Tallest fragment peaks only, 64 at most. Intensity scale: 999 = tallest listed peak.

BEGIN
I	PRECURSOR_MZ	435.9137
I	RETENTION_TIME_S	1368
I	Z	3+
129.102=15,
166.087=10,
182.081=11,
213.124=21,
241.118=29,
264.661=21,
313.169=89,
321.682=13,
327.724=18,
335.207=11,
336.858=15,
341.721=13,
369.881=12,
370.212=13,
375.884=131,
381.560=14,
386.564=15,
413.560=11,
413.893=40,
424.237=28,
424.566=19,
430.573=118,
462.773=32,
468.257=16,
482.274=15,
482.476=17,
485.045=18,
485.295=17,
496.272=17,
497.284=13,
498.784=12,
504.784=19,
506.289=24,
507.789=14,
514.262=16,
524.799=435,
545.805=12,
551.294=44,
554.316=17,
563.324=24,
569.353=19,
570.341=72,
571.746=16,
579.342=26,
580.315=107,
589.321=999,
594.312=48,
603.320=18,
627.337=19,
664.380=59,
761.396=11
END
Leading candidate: KEIRDINRVY
Probability: 99%
Not ruled out: none found
Modified residues: none; Calculated monoisotopic mass: 1304.7201 Da; Precursor mass error: -0.6 ppm; Intensity explained: 66%; Protein match: Annexin A1 (ANXA1, P04083); Neutral mass: 1304.719 Da; Residues whose order the peaks leave open: R4-D5, N7-V9
Annotation: 182.081 [y1], 241.118 [b2-NH3], 313.169 [b5-NH3 2+], 321.682 [b5 2+], 468.257 [y7 2+], 504.784 [b8-NH3 2+], 514.262 [int(EIRD)], 524.799 [y8 2+], 551.294 [y4], 554.316 [b9-NH3 2+], 580.315 [y9-H2O 2+], 589.321 [y9 2+], 664.380 [y5], 761.396 [y6-H2O]

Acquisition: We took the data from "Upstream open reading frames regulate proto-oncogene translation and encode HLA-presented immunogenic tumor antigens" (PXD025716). Derived from Homo sapiens. Conditions of this sample: material: CD34-enriched hematopoietic progenitor cells from mobilized blood; clinical group: benign (no hematological malignancy); extract: HLA class I peptides (W6/32 immunoaffinity); method: nano-LC-MS/MS, Orbitrap Fusion Lumos, CID, positive. Sample preparation did not include digestion with a protease. Fragmentation | CID.